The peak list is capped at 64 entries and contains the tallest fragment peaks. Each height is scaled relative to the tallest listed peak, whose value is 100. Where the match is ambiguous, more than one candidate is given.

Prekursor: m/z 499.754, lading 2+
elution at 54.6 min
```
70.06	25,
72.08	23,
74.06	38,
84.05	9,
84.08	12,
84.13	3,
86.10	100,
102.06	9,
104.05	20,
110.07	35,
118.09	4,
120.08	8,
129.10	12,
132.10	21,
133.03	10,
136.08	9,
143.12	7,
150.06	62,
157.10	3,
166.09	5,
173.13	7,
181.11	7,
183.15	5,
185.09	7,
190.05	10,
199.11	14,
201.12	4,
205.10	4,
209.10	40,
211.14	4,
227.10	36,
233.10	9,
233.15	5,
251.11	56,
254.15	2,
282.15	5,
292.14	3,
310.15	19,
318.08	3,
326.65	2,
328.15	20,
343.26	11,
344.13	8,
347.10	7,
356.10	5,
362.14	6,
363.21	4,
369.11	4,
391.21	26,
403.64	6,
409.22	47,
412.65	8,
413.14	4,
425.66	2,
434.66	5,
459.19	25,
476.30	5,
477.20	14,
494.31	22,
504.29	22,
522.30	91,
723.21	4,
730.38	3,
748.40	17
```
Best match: HATVIPETM
Match probability: 99%
Molecular formula: C43H71N11O14S
Calculated monoisotopic mass: 997.4903 Da
Backbone bonds with an ion: 6 of 8
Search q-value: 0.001
Neutral mass: 997.493 Da
Annotated peaks: 150.06: y1; 251.11: y2; 477.20: y4; 209.10: b2; 310.15: b3; 409.22: b4; 522.30: b5; 748.40: b7; 233.10: y2-18; 362.14: y3-18; 459.19: y4-18; 292.14: b3-18; 391.21: b4-18; 504.29: b5-18; 181.11: a2; 494.31: a5; 173.13: int(TV-28); 183.15: int(IP-28); 199.11: int(PE-28); 201.12: int(TV); 211.14: int(IP); 227.10: int(PE); 328.15: int(PET); 70.06: imm. P; 72.08: imm. V; 74.06: imm. T; 84.05: imm. E-18; 86.10: imm. L/I; 102.06: imm. E; 104.05: imm. M; 110.07: imm. H

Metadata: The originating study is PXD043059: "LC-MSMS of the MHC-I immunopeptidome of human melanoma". Taxon: Homo sapiens. Recorded for this sample: extract: MHC class I immunoprecipitated peptides. There was no protease digestion in this experiment. For these measurements the instrument was orbitrap.